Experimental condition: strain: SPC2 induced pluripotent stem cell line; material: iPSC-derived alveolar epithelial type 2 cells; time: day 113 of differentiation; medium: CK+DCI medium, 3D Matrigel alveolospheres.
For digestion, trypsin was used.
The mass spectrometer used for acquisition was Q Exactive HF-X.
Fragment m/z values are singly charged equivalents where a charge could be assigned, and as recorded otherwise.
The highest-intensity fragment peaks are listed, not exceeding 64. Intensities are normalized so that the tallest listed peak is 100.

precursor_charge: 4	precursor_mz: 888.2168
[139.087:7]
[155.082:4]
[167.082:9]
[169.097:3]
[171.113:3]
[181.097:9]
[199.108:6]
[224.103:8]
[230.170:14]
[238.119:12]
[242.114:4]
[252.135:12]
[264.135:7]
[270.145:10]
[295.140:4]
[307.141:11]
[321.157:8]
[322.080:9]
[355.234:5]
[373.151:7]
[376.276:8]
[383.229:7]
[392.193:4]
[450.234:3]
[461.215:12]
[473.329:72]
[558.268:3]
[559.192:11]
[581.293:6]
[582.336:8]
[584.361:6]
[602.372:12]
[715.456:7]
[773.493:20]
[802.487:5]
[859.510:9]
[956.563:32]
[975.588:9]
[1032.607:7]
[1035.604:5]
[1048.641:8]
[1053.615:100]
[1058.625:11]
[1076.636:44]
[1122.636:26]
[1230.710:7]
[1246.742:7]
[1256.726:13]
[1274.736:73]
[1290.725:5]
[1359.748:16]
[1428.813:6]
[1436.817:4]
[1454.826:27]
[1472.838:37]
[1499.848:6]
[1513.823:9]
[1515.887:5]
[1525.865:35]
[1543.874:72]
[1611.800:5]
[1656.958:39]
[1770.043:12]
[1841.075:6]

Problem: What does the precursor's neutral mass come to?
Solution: The calculation (m/z − 1.00728) × 4 returns 3548.838 Da.

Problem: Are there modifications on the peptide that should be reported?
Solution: Modified: yes (a TMT 6/10/11-plex tag on the N-terminus, a TMT 6/10/11-plex tag on K1, phosphorylation on S17, phosphorylation on S20 and a TMT 6/10/11-plex tag on K28).

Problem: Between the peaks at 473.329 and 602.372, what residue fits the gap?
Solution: The residue matching the gap of 129.043 is glutamate (E), residue mass 129.043.

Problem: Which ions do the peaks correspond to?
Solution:
  376.276 y1
  473.329 y2
  602.372 y3
  715.456 y4
  802.487 y5
  859.510 y6
  956.563 y7
  1053.615 y8
  773.493 b3
  975.588 b5
  1076.636 b6
  1274.736 b8
  1472.838 b10
  1543.874 b11
  1656.958 b12
  1770.043 b13
  1841.075 b14
  584.361 y3-H2O
  1035.604 y8-H2O
  1122.636 y9-H3PO4
  1290.725 y11-H3PO4
  1611.800 y14-H3PO4
  1058.625 b6-H2O
  1256.726 b8-H2O
  1454.826 b10-H2O
  1525.865 b11-H2O
  1048.641 a6
  1246.742 a8
  1515.887 a11
  155.082 internal PG
  169.097 internal AP
  171.113 internal TP-CO
  181.097 internal TP-H2O
  199.108 internal TP
  224.103 internal PGS-H2O
  242.114 internal PGS
  252.135 internal PPG
  270.145 internal PTA
  322.080 internal PGS(+79.97)
  383.229 internal PTAI
  581.293 internal PPGSLE
  230.170 tag ion

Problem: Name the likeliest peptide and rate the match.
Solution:
#1 (+229.16)-K(+229.16)ADTTTPTPTAILAPGS(+79.97)PAS(+79.97)PPGSLEPK(+229.16) 99%

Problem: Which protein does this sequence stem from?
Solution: Bromodomain-containing protein 2 (BRD2, P25440), residues 282 to 309.